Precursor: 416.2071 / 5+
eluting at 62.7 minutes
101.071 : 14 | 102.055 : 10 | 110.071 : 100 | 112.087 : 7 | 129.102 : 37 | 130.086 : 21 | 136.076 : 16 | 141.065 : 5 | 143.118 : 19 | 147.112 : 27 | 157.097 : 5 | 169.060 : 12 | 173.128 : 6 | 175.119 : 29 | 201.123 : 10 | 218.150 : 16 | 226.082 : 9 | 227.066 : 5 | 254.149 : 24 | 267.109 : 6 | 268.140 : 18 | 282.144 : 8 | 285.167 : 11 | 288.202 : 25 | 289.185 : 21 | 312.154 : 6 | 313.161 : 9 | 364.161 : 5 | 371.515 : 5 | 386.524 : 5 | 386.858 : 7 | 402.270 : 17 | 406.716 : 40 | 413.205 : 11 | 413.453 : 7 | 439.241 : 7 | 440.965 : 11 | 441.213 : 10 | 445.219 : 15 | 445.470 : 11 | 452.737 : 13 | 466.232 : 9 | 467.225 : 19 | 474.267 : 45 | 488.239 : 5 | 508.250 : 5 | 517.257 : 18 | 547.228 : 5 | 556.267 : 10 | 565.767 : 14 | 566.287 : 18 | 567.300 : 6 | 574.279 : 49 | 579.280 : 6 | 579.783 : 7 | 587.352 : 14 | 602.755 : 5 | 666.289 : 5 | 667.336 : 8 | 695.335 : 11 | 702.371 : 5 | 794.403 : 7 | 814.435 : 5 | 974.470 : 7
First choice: EGIQRPGPMHC[+57.0215]SSTHIAAK (0.90)
Mods: carbamidomethylation on C11
Chemical formula: C86H141N29O27S2
Calculated monoisotopic mass: 2075.9993 Da
Precursor error: -0.1 ppm
Share of listed intensity explained: 36%
Backbone bonds with an ion: 7 of 18
Protein: Nuclear pore membrane glycoprotein 210-like (NUP210L, Q5VU65)
Location: 606-624
Protein's organism: Homo sapiens
Neutral mass: 2075.999 Da
Interpreted peaks: immonium Q (101.07), a1 (102.06), immonium H (110.07), immonium R-NH3 (112.09), y1-H2O (129.10), y1-NH3 (130.09), y1 (147.11), b2-H2O (169.06), y2-NH3 (201.12), y2 (218.15), b3-H2O (282.14), y3 (289.19), y4 (402.27), QRPG internal (439.24), y10²⁺ (556.27), y8 (814.44), y9 (974.47)

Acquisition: Source species: Homo sapiens. The sample: material: ejaculated spermatozoa. The peptides come from proteins digested with trypsin. Fragmentation used: HCD.